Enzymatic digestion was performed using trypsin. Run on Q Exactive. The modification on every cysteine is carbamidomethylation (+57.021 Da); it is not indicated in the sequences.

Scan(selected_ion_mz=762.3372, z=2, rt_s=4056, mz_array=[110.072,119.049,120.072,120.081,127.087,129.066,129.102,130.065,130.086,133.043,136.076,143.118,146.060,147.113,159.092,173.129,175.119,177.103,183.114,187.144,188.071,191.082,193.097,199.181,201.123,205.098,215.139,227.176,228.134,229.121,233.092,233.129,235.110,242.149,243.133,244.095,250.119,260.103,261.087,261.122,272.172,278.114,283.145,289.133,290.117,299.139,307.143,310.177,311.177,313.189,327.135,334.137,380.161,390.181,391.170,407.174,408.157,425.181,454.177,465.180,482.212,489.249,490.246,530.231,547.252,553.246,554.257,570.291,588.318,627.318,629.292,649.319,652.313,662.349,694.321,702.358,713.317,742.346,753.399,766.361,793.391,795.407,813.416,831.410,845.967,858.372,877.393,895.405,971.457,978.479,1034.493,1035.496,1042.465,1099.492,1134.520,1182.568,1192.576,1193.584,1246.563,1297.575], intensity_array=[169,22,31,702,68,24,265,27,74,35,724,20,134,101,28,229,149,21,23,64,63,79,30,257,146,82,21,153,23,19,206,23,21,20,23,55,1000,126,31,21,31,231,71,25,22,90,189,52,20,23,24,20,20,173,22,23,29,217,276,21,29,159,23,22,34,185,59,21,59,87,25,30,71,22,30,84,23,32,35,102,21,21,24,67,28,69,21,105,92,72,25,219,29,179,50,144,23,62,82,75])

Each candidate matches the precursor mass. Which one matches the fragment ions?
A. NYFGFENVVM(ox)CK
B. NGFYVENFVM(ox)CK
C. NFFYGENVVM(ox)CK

A
Number of matched b and y ions: 13 for A, 6 for B and 7 for C.

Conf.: 0.99
What each peak is:
147.113 y_1
307.143 y_2
454.177 y_3
553.246 y_4
652.313 y_5
766.361 y_6
895.405 y_7
1042.465 y_8
1099.492 y_9
1246.563 y_10
278.114 b_2
425.181 b_3
482.212 b_4
129.102 y_1-H2O
130.086 y_1-NH3
289.133 y_2-H2O
290.117 y_2-NH3
390.181 y_3-CH4SO
489.249 y_4-CH4SO
588.318 y_5-CH4SO
702.358 y_6-CH4SO
877.393 y_7-H2O
1035.496 y_9-CH4SO
1182.568 y_10-CH4SO
260.103 b_2-H2O
261.087 b_2-NH3
407.174 b_3-H2O
408.157 b_3-NH3
465.180 b_4-NH3
250.119 a_2
177.103 internal-FG-CO
205.098 internal-FG
244.095 internal-EN
313.189 internal-NVV
334.137 internal-GFE
120.081 imm(F)
133.043 imm(C(cam))
136.076 imm(Y)